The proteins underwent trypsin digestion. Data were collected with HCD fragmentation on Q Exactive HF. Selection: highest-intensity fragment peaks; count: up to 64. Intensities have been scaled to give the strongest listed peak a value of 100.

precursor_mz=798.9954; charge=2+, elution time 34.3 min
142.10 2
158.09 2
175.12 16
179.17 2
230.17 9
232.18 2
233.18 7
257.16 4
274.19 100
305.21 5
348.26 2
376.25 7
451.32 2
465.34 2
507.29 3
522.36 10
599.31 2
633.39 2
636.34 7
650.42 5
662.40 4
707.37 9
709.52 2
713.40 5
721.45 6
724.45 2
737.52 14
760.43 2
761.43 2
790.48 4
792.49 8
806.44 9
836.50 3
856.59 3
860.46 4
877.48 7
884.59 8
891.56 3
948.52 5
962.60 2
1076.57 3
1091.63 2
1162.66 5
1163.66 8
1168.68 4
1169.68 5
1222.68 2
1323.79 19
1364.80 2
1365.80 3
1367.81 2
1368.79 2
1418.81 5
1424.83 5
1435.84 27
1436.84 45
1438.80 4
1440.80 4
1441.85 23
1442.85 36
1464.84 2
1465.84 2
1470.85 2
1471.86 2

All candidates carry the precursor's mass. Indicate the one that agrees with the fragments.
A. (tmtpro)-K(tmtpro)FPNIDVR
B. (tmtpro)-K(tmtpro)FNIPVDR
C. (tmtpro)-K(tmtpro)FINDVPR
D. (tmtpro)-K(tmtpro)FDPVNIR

A, peptide (tmtpro)-K(tmtpro)FPNIDVR.

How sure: highly likely, 90%
Ions assigned:
158.09 y1-NH3
175.12 y1
257.16 y2-NH3
274.19 y2
305.21 whole tag
599.31 y5-NH3
662.40 b6^2
709.52 a1
713.40 y6
737.52 b1
790.48 p-NH3^2
856.59 a2
860.46 y7
884.59 b2
1323.79 b6